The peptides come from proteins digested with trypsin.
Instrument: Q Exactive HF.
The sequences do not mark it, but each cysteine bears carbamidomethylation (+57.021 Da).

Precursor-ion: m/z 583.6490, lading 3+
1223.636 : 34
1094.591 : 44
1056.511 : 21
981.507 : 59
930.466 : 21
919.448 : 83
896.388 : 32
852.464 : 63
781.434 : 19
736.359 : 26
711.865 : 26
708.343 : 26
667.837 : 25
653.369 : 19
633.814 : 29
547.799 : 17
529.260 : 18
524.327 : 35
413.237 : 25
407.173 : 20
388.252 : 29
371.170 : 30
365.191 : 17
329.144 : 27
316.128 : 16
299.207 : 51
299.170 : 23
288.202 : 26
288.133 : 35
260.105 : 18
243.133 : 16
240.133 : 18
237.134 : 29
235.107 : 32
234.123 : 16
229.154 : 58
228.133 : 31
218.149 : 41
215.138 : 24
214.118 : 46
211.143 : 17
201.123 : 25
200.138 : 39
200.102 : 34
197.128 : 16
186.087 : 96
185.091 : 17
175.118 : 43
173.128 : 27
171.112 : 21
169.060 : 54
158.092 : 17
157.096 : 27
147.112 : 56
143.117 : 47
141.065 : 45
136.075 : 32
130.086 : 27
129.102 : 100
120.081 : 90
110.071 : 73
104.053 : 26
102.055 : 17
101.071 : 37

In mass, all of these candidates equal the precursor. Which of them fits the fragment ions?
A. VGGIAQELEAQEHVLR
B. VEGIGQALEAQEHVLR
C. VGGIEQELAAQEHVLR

A

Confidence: 0.99
Peak annotations:
| m/z | ion |
|---|---|
| 101.071 | Q immonium |
| 102.055 | E immonium |
| 110.071 | H immonium |
| 129.102 | a2+ |
| 157.096 | b2+ |
| 158.092 | y1-NH3+ |
| 175.118 | y1+ |
| 214.118 | b3+ |
| 228.133 | internal-GGI |
| 288.202 | y2+ |
| 299.170 | internal-GGIA |
| 329.144 | internal-AQE |
| 524.327 | y4+ |
| 547.799 | y9++ |
| 653.369 | y5+ |
| 667.837 | y11-NH3++ |
| 711.865 | y12++ |
| 781.434 | y6+ |
| 852.464 | y7+ |
| 981.507 | y8+ |
| 1094.591 | y9+ |
| 1223.636 | y10+ |